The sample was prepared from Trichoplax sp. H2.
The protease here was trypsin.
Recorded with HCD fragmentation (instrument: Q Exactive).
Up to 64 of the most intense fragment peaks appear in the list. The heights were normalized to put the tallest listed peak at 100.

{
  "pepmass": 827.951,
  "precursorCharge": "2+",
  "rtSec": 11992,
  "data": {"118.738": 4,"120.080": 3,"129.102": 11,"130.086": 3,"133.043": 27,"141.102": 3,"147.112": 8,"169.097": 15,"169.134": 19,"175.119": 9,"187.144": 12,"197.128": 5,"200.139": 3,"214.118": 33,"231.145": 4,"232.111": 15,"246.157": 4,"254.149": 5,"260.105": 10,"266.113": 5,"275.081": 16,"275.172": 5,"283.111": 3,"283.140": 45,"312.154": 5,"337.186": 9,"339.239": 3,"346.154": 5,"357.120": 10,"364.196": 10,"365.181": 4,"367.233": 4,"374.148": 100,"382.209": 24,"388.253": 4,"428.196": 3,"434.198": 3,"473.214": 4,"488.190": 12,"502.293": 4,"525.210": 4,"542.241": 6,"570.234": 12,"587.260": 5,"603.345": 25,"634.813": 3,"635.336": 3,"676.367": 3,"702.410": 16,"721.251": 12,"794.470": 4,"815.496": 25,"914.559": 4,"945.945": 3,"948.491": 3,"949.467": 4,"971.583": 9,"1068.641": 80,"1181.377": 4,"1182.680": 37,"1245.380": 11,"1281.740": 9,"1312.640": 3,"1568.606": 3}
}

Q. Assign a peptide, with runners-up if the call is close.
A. VNC(+57.02)VNPGVIVTNLQK
Match confidence: 0.99

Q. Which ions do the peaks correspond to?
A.
147.11  y1 +K
275.17  y2 +Q
388.25  y3 +L
502.29  y4 +N
603.35  y5 +T
702.41  y6 +V
815.50  y7 +I
914.56  y8 +V
971.58  y9 +G
1068.64  y10 +P
1182.68  y11 +N
1281.74  y12 +V
214.12  b2 +VN
374.15  b3 +C(+57.02)
473.21  b4 +V
587.26  b5 +N
129.10  y1-H2O
130.09  y1-NH3
357.12  b3-NH3
570.23  b5-NH3
346.15  a3
232.11  internal C(+57.02)V-CO
254.15  internal PGV
260.11  internal C(+57.02)V
275.08  internal NC(+57.02)
367.23  internal PGVI
488.19  internal NC(+57.02)VN
133.04  imm(C(cam))

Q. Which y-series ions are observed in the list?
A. y1, y2, y3, y4, y5, y6, y7, y8, y9, y10, y11 and y12.

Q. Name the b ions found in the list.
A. b2, b3, b4 and b5.

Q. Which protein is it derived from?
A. Ketoreductase domain-containing protein (TRIADDRAFT_50287, B3RXK8, Trichoplax adhaerens), residues 167 to 181.